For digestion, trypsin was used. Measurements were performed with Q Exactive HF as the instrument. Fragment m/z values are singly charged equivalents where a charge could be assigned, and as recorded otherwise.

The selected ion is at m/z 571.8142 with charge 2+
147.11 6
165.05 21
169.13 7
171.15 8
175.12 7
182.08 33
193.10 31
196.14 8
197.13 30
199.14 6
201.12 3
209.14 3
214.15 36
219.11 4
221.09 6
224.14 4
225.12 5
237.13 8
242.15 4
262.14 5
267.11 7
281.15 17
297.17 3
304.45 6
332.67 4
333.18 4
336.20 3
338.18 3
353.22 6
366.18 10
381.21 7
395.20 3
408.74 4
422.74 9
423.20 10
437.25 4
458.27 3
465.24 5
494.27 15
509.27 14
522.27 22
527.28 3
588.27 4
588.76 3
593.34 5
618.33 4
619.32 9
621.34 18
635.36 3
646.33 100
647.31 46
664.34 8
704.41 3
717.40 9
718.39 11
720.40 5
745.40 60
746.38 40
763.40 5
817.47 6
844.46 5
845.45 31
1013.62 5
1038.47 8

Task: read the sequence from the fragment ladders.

The precursor ion at m/z 571.8142 carries charge 2+, so its neutral mass is 1141.614 Da.

Stepping through the y ions from the C-terminus, beginning from water plus a proton (19.018):
y1 182.08: +163.06 = Y
y2 281.15: +99.07 = V
y? 745.40: +464.25 = a stretch that the mass alone does not identify
y? 844.46: +99.06 = V
Last y ion to whole peptide (MH+): 298.16 = a stretch that the mass alone does not identify

From a start of one proton (1.007), the b ions read from the N-terminal end:
b2 242.15: +241.14 = a gap, perhaps L/I + Q
b? 527.28: +285.13 = a gap, perhaps E + R, or V + W
b? 664.34: +137.06 = H
b? 763.40: +99.06 = V
Subtract the last b ion from the whole peptide (MH+, less water): 361.21 = a stretch that the mass alone does not identify

Across the two ladders, b 242.15 to the complement of y 844.46: 57.02 = G
Across the two ladders, b 527.28 to the complement of y 745.40: 129.05 = E
Across the two ladders, b 763.40 to the complement of y 281.15: 99.08 = V

These singly charged ions give only part of the sequence: [241.14]GVEHVVVY.

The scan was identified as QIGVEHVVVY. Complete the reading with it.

Gap 241.14 -> QI (241.143)
Total: 1141.613 Da calculated, 1141.614 Da from the precursor.

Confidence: very high, 99%
Peaks accounted for:
- 182.08: y1 +Y
- 281.15: y2 +V
- 745.40: y6
- 844.46: y7 +V
- 422.74: y7++
- 242.15: b2 +QI
- 527.28: b5 +GVE
- 664.34: b6 +H
- 332.67: b6++
- 763.40: b7 +V
- 224.14: b2-H2O
- 225.12: b2-NH3
- 381.21: b4-NH3
- 509.27: b5-H2O
- 646.33: b6-H2O
- 647.31: b6-NH3
- 746.38: b7-NH3
- 845.45: b8-NH3
- 214.15: a2
- 171.15: internal VV-CO
- 199.14: internal VV
- 209.14: internal HV-CO
- 237.13: internal HV
- 267.11: internal EH
- 336.20: internal HVV
- 366.18: internal VEH
- 423.20: internal GVEH
- 465.24: internal VEHV